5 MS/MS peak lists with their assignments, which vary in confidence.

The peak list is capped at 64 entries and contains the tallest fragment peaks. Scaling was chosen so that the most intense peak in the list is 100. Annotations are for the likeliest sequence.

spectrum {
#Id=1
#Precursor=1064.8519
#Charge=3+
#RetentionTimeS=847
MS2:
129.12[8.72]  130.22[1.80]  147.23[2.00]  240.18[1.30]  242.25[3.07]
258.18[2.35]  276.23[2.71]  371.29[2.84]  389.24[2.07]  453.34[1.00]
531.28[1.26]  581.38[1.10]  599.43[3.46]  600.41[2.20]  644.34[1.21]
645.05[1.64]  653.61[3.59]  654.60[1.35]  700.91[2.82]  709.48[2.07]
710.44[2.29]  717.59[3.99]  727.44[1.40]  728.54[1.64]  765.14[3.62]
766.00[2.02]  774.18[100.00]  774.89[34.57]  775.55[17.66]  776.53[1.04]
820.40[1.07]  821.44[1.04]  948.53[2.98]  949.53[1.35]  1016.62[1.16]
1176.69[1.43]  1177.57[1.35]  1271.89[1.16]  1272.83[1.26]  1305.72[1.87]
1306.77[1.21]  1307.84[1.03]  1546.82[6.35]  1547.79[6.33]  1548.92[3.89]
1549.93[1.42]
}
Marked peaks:
- y11^2, 710.44
- y12^2 +Q, 774.18
- b12^2, 700.91
Interpretation: QNLC[+57.0215]VNEDVKSLGSVQLINDRC[+57.0215]VDMQR as its M+2 isotope (40%) / QN[+0.9840]LC[+57.0215]VNEDVKSLGSVQLINDRC[+57.0215]VDMQR as its M+1 isotope (5%) / something else (55%)
A deamidated peptide is hard to tell from a heavier isotope of the unmodified one.

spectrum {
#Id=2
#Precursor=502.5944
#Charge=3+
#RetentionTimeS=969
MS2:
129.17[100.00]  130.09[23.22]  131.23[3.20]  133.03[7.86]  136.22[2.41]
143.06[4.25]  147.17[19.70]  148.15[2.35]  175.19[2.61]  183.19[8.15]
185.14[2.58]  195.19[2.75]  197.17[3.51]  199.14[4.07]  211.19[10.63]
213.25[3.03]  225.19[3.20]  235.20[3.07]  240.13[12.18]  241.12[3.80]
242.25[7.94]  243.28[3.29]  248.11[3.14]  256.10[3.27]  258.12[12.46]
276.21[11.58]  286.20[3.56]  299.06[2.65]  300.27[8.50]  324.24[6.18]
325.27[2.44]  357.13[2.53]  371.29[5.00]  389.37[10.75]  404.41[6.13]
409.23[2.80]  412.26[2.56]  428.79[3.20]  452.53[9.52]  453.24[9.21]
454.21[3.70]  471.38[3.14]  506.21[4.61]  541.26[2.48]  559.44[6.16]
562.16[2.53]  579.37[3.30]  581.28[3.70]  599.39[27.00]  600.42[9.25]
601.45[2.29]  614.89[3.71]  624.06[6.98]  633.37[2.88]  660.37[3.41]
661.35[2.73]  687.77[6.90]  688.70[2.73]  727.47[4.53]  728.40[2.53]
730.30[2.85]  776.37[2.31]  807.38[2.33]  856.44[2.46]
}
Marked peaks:
- y1 +K, 147.17
- y2 +E, 276.21
- b3 +EIN, 357.13
- b5 +FE, 633.37
- y1-18, 129.17
- y2-18, 258.12
- b2-18, 225.19
Interpretation: EINFEKMPIQEK (80%) / something else (20%)

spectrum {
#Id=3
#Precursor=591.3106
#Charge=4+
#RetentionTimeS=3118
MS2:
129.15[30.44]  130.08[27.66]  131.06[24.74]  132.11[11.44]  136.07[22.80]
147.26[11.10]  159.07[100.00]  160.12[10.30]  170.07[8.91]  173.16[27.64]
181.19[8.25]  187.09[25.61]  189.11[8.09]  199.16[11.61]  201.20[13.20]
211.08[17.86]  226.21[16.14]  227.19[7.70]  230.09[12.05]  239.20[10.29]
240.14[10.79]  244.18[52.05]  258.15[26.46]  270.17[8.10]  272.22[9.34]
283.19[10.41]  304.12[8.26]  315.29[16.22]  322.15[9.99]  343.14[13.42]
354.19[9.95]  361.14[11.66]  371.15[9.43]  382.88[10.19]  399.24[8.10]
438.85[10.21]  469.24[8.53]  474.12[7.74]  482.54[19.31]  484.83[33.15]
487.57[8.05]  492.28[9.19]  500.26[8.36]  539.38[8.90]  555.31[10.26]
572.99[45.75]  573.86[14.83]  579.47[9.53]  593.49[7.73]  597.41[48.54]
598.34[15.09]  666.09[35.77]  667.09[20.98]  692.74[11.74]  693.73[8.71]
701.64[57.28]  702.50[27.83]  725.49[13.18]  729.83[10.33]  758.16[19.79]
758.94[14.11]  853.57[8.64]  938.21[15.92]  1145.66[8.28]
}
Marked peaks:
- y1 +K, 147.26
- y2 +P, 244.18
- y3 +A, 315.29
- y5 +GK, 500.26
- y6 +P, 597.41
- y7 +K, 725.49
- y8 +Q, 853.57
- y10 +YQ[+0.9840], 1145.66
- y10^2, 572.99
- y10^3, 382.88
- y11^2 +W, 666.09
- y1-18, 129.15
- y2-18, 226.21
- b3-17, 270.17
- b5-18, 469.24
- Y immonium, 136.07
- y6 iso1, 598.34
Interpretation: ASQSISSWLAWYQ[+0.9840]QKPGKAPK (65%) / ASQ[+0.9840]SISSWLAWYQQKPGKAPK (15%) / ASQSISSWLAWYQQ[+0.9840]KPGKAPK (10%)
The fragments leave the site open.
From protein: Immunoglobulin kappa variable 1-5 (IGKV1-5, P01602); Position in protein: 47-67

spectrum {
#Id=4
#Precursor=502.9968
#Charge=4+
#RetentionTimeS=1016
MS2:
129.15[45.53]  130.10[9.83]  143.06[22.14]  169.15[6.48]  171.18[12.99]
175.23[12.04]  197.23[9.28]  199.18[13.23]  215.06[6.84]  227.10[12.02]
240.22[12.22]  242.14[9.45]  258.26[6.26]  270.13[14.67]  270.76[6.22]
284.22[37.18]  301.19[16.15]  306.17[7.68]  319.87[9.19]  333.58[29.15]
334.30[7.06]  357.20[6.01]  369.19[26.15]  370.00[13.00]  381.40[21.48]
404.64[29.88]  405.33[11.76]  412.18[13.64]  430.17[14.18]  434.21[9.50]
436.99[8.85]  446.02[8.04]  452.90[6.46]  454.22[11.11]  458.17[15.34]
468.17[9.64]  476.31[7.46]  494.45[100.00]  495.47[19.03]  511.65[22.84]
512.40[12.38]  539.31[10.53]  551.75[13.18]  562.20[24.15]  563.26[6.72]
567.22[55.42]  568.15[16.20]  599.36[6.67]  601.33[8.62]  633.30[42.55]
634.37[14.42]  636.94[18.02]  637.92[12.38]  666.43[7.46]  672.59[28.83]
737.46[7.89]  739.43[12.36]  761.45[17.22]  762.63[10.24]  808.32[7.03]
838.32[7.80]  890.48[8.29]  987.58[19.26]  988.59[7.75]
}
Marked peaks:
- y1 +R, 175.23
- y2 +M, 306.17
- y3 +Q, 434.21
- y4 +Q, 562.20
- y5 +A, 633.30
- y6 +K, 761.45
- y6^2, 381.40
- y7 +E, 890.48
- y8 +P, 987.58
- y8^2, 494.45
- y10^2 +VD, 601.33
- y11^2 +A, 636.94
- y12^2 +A, 672.59
- b2 +HY, 301.19
- b3 +Q[+0.9840], 430.17
- b4 +H, 567.22
- b4^2, 284.22
- b5 +V, 666.43
- b5^2, 333.58
- b6 +A, 737.46
- b6^2, 369.19
- b7 +A, 808.32
- b7^2, 404.64
- b8^2 +V, 454.22
- b9^2 +D, 511.65
- b3-18, 412.18
- y4 iso1, 563.26
- b4 iso1, 568.15
- y5 iso1, 634.37
- y6 iso1, 762.63
- y8 iso1, 988.59
Interpretation: HYQ[+0.9840]HVAAVDPEKAQQMR (98%)
Matched intensity: 63%; From protein: Amyloid beta precursor like protein 1 (APLP1, P51693); Position in protein: 430-446

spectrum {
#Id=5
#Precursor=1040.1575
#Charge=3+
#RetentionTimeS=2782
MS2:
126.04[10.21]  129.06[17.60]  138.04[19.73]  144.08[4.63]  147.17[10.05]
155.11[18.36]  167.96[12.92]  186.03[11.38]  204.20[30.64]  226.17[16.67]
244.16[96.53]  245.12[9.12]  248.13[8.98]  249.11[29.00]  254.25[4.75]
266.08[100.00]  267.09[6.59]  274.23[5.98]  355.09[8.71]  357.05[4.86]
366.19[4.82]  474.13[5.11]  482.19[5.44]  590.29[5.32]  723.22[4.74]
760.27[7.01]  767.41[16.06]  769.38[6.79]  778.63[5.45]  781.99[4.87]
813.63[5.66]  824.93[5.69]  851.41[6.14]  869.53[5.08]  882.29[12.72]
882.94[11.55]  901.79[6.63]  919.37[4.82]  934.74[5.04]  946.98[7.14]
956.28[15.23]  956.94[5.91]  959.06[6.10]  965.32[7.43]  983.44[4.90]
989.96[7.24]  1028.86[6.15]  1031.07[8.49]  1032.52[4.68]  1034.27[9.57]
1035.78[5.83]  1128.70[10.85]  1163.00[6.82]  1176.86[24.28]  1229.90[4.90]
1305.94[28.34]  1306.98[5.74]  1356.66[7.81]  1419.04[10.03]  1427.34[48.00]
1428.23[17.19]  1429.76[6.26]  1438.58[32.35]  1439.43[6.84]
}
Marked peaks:
- y1 +K, 147.17
- y2 +P, 244.16
- y15^2, 882.29
- y20^2, 1176.86
- y24^2, 1427.34
- b2 +HQ, 266.08
- b6, 767.41
- b11, 1356.66
- b16^2, 956.94
- b24^2, 1438.58
- y1-18, 129.06
- y2-18, 226.17
- b2-18, 248.13
- b2-17, 249.11
- p-18^3, 1034.27
Interpretation: HQPQEFPTYVEPTNDEICEAFRKDPK (90%)
Matched intensity: 51%

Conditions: Sample species: Homo sapiens. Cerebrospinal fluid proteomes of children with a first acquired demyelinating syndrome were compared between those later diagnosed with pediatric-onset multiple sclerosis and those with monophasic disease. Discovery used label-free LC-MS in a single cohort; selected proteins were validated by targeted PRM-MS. The protease used was trypsin. MS instrument: Orbitrap Fusion. Fragment masses are of low resolution, good to about 0.5 m/z.